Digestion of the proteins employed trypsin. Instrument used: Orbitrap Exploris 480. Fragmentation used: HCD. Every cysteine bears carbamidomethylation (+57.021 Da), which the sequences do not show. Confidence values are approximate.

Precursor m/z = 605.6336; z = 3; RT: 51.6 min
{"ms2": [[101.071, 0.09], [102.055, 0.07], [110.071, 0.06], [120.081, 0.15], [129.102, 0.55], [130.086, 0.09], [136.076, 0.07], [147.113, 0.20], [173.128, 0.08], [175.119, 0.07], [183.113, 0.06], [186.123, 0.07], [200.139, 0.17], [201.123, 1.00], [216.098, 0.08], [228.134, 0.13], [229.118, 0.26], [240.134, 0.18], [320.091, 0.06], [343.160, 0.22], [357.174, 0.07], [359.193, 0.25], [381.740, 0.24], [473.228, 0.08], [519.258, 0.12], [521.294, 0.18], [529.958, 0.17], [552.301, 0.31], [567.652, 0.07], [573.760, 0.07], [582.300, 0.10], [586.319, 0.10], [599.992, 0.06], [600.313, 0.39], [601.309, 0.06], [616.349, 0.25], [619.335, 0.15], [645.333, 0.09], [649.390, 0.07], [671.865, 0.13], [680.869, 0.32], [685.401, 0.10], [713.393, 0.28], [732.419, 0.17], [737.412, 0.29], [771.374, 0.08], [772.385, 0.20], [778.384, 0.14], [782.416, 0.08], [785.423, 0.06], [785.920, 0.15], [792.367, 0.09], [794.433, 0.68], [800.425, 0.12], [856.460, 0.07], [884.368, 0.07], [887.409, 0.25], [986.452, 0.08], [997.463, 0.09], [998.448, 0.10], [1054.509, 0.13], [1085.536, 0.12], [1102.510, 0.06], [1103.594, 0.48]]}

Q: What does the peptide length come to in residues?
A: The peptide has 17 residues.

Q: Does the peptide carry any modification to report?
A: Negative.

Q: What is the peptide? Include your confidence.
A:
* GRLDGTLSQDGELNPDK (99%)

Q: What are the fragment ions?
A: 101.07 is imm. Q, 102.06 is imm. E, 129.10 is y1-H2O, 130.09 is y1-NH3, 147.11 is y1, 357.17 is int ELN, 359.19 is y3, 582.30 is b6-H2O, 586.32 is y5, 600.31 is b6, 685.40 is a7, 713.39 is b7, 772.39 is y7, 782.42 is b8-H2O, 800.43 is b8, 887.41 is y8, 997.46 is y9-H2O, 998.45 is y9-NH3, 1102.51 is y10
Likely co-fragmented peptide: DLNIEKPEDLKTATTK [z=3] - 229.12 is b2, 343.16 is b3, 521.29 is y5, 649.39 is y6, 1054.51 is b9, 1103.59 is y10